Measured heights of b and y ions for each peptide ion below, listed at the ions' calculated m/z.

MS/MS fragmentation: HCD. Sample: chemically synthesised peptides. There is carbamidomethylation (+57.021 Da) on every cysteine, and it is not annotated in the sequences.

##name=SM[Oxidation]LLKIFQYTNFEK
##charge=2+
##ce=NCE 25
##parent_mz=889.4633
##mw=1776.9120
         ProductMz Relative intensity                ion
            147.11               0.14                y1+
            235.07               0.24                b2+
            276.16               0.13                y2+
            348.16               0.99                b3+
            423.22               0.14                y3+
            461.24               0.58                b4+
            537.27               0.15                y4+
            638.31               0.28                y5+
            702.42               0.52                b6+
            751.89               0.10              b12++
            772.43               0.35              y12++
            801.38               0.49                y6+
            816.41               0.10              b13++
            929.44               0.44                y7+
           1076.50               1.00                y8+
           1140.61               0.10                b9+
           1189.59               0.89                y9+
           1317.68               0.62               y10+

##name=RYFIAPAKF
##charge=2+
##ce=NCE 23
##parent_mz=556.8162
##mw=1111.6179
         ProductMz Relative intensity                ion
            166.09               0.06                y1+
            294.18               0.20                y2+
            320.17               0.01                b2+
            326.18               0.03               b5++
            365.22               0.02                y3+
            374.71               0.07               b6++
            410.23               0.02               b7++
            462.27               0.21                y4+
            467.24               0.01                b3+
            474.28               0.15               b8++
            533.31               0.06                y5+
            580.32               0.16                b4+
            651.36               0.85                b5+
            748.41               0.03                b6+
            819.45               1.00                b7+
            947.55               0.08                b8+
            956.52               0.01                y8+

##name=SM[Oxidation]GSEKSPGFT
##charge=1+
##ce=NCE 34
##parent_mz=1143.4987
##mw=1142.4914
         ProductMz Relative intensity                ion
            235.07               0.62                b2+
            267.13               0.15                y2+
            292.10               0.36                b3+
            324.16               0.02                y3+
            379.13               0.34                b4+
            421.21               0.81                y4+
            508.17               0.40                b5+
            508.24               0.26                y5+
            636.27               0.22                b6+
            636.34               0.17                y6+
            723.30               1.00                b7+
            765.38               0.07                y7+
            820.35               0.02                b8+
            877.37               0.03                b9+
            909.43               0.06                y9+
           1024.44               0.07               b10+

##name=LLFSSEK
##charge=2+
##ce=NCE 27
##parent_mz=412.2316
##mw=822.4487
         ProductMz Relative intensity                ion
            147.11               0.05                y1+
            227.18               0.23                b2+
            276.16               0.05                y2+
            299.15               0.02               y5++
            355.69               0.01               y6++
            363.19               0.12                y3+
            374.24               0.01                b3+
            450.22               0.19                y4+
            461.28               0.01                b4+
            597.29               1.00                y5+
            710.37               0.22                y6+

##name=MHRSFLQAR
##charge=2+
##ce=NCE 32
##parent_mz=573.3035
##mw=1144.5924
         ProductMz Relative intensity                ion
            175.12               1.00                y1+
            246.16               0.10                y2+
            269.11               0.62                b2+
            330.16               0.06               b5++
            374.21               0.06                y3+
            386.70               0.09               b6++
            425.21               0.17                b3+
            439.25               0.29               y7++
            450.73               0.37               b7++
            486.25               0.17               b8++
            487.30               0.07                y4+
            507.78               0.34               y8++
            634.37               0.19                y5+
            659.31               0.13                b5+
            721.40               0.78                y6+
            772.39               0.29                b6+
            877.50               0.05                y7+
            900.45               0.33                b7+
            971.49               0.26                b8+

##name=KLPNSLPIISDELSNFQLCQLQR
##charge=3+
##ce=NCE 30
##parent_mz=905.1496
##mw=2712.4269
         ProductMz Relative intensity                ion
            175.12               0.45                y1+
            242.19               0.07                b2+
            303.18               0.40                y2+
            416.26               0.34                y3+
            473.25               0.08               y7++
            544.32               0.43                y4+
            546.78               0.08               y8++
            653.40               0.50                b6+
            654.36               0.22              b12++
            704.35               1.00                y5+
            817.43               0.91                y6+
            863.53               0.49                b8+
            945.49               0.75                y7+
            976.62               0.28                b9+
            982.50               0.09              y16++
           1092.56               0.46                y8+
           1178.68               0.16               b11+
           1206.60               0.33                y9+
           1236.63               0.13              y21++
           1293.64               0.45               y10+
           1307.72               0.26               b12+
           1420.80               0.12               b13+

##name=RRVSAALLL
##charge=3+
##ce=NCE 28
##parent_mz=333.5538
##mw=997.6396
         ProductMz Relative intensity                ion
            132.10               0.36                y1+
            245.19               0.04                y2+
            250.16               0.01               b4++
            285.68               0.05               b5++
            321.20               0.72               b6++
            377.74               1.00               b7++
            434.28               0.18               b8++
            570.35               0.02                b5+
            641.38               0.27                b6+
            754.47               0.24                b7+

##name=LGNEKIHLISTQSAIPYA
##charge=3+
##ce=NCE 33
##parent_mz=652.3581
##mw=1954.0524
         ProductMz Relative intensity                ion
            171.11               0.03                b2+
            253.12               0.32                y2+
            285.16               0.04                b3+
            350.17               1.00                y3+
            396.72               0.01               b7++
            414.20               0.04                b4+
            453.26               0.05               b8++
            463.26               0.01                y4+
            509.81               0.05               b9++
            542.29               0.03                b5+
            553.32               0.03              b10++
            603.85               0.04              b11++
            650.85               0.01              y12++
            655.38               0.06                b6+
            667.88               0.11              b12++
            707.39               0.01              y13++
            711.39               0.14              b13++
            746.91               0.19              b14++
            792.44               0.05                b7+
            803.45               0.05              b15++
            905.52               0.08                b8+
            933.51               0.01              b17++
           1018.60               0.12                b9+
           1105.64               0.02               b10+
           1206.68               0.01               b11+
           1492.81               0.02               b14+

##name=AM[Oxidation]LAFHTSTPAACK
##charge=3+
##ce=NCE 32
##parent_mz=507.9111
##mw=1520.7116
         ProductMz Relative intensity                ion
            147.11               0.25                y1+
            219.08               0.77                b2+
            273.64               0.37               y5++
            307.14               0.57                y2+
            324.16               0.03               y6++
            332.16               0.17                b3+
            344.17               0.04               b6++
            378.18               0.29                y3+
            394.69               0.03               b7++
            403.20               0.06                b4+
            438.21               0.01               b8++
            449.22               0.18                y4+
            486.73               0.49               y9++
            537.26               0.01              b10++
            546.27               1.00                y5+
            550.27               0.03                b5+
            560.27               0.20              y10++
            595.78               0.28              y11++
            647.32               0.19                y6+
            652.33               0.57              y12++
            687.33               0.02                b6+
            725.84               0.09              y13++
            734.35               0.35                y7+
            788.38               0.02                b7+
            835.40               0.44                y8+
            875.41               0.01                b8+
            972.46               0.11                y9+
            976.46               0.01                b9+
           1073.51               0.01               b10+
           1119.53               0.03               y10+
           1144.55               0.01               b11+
           1190.56               0.01               y11+